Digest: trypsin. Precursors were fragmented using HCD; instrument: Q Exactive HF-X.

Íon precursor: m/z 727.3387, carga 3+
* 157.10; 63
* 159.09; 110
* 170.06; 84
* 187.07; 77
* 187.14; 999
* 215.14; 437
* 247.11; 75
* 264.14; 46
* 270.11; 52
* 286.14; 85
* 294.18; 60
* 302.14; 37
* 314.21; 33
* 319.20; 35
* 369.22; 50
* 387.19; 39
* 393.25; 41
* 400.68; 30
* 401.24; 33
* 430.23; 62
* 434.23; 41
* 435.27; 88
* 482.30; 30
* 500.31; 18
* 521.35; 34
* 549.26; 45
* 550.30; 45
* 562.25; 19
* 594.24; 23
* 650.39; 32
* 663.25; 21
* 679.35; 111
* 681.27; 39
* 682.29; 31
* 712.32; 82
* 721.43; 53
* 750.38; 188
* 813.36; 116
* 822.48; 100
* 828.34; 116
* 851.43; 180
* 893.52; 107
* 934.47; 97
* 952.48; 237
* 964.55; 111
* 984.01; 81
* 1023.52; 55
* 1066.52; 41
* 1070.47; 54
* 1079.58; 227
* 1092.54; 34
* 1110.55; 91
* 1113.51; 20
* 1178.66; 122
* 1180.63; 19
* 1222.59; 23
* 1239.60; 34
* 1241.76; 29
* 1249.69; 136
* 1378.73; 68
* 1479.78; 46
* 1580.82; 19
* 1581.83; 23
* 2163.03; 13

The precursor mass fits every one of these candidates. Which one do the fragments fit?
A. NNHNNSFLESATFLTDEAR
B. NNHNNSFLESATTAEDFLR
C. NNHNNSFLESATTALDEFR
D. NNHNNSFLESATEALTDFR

The answer is B.

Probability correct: 99%
Fragment matches: 302.14 [int TAE], 435.27 [y3+], 550.30 [y4+], 594.24 [b5+], 679.35 [y5+], 681.27 [b6+], 750.38 [y6+], 828.34 [b7+], 851.43 [y7+], 934.47 [y8-H2O+], 952.48 [y8+], 1023.52 [y9+], 1070.47 [b9+], 1092.54 [y10-H2O+], 1110.55 [y10+], 1239.60 [y11+]